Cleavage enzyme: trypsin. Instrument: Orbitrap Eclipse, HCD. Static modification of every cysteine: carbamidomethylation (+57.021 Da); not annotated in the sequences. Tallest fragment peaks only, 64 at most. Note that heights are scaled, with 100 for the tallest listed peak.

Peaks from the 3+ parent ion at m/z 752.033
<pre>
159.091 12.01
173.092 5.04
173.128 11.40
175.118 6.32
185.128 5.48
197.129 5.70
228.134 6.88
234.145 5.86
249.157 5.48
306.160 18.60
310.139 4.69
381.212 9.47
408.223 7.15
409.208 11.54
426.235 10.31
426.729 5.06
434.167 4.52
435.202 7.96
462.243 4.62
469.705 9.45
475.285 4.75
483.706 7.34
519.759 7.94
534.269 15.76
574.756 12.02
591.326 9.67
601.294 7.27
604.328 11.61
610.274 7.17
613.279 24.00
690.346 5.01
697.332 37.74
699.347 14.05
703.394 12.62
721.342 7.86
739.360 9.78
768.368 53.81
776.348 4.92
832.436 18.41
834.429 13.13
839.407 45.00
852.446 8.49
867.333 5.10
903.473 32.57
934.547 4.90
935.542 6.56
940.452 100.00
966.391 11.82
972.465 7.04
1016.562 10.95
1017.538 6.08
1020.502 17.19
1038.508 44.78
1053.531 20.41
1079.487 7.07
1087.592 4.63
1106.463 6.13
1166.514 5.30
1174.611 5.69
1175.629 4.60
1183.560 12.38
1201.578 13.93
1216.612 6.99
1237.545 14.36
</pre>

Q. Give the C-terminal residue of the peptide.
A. Arginine, written R.

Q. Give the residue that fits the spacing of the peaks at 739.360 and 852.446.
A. With a residue mass of 113.084, leucine or isoleucine (L/I) matches the gap of 113.086.

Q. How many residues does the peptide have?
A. 20 amino acid residues.

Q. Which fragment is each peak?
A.
175.118: y1 +R
306.160: y2 +M
435.202: y3 +E
534.269: y4 +V
697.332: y5 +Y
768.368: y6 +A
839.407: y7 +A
940.452: y8 +T
1053.531: y9 +I
1216.612: y10 +Y
426.235: b4
739.360: b7 +PES
852.446: b8 +L
1038.508: b10 +AD
1201.578: b11 +Y
310.139: b3-17
408.223: b4-18
409.208: b4-17
721.342: b7-18
834.429: b8-18
1020.502: b10-18
1183.560: b11-18
173.092: internal TA
185.128: internal LA
197.129: internal VP
613.279: internal PESLAD

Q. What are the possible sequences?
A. QPTVPESLADYITAAYVEMR (0.90)

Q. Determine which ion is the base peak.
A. The ion at m/z 940.452 is y8, corresponding to the last 8 residues (TAAYVEMR), charge 1+.

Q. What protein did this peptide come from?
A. DNA replication licensing factor MCM7 (Mcm7, A0A8C2MVH8), residues 570 to 589.

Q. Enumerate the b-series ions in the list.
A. b4, b7, b8, b10 and b11.